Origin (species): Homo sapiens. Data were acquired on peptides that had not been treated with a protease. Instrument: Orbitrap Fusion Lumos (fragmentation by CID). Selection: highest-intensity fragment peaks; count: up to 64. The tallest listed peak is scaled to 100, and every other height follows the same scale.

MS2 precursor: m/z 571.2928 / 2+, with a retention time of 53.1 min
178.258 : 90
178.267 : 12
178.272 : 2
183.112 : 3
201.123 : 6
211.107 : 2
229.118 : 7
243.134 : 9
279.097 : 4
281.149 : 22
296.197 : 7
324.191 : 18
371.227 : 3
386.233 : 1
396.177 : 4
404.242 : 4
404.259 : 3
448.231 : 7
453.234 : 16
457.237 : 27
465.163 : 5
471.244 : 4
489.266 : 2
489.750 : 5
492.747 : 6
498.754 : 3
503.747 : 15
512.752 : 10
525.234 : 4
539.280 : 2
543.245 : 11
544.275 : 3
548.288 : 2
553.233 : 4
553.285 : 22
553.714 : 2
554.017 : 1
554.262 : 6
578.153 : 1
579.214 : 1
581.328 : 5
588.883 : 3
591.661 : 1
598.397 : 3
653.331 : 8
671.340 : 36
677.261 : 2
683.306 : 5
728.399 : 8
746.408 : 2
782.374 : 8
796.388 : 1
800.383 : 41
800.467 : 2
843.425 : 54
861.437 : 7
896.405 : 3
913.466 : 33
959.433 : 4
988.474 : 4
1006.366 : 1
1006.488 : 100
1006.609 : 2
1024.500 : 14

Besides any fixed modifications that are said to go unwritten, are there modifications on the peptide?
No, there is none to report.

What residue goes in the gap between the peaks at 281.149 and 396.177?
Delta = 115.028; match: aspartate (D) (residue mass 115.027).

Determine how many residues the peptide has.
Peptide length = 9 residues.

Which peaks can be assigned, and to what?
  1006.488 b8-H2O
  843.425 b7-H2O
  800.383 y6
  671.340 y5
  913.466 y7
  457.237 y7++
  281.149 y2
  324.191 b3-H2O
  453.234 b4-H2O
  503.747 b8-H2O++
  1024.500 b8
  543.245 y4
  512.752 b8++
  243.134 internal IE
  653.331 y5-H2O
  728.399 b6-H2O
  782.374 y6-H2O
  448.231 y7-H2O++
  861.437 b7
  229.118 b2
  554.262 internal KFDY
  201.123 a2
  581.328 b5-H2O
  471.244 b4
  396.177 y3
  525.234 y4-H2O
  279.097 internal DY
  371.227 internal IEK
  211.107 b2-H2O
  746.408 b6

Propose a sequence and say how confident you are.
1. EVIEKFDYV (0.99)

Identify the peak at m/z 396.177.
For m/z 396.177, the assignment is y3: the last 3 residues (DYV), charge 1+.

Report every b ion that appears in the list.
b2, b4, b6, b7 and b8.

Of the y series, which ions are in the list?
y2, y3, y4, y5, y6 and y7.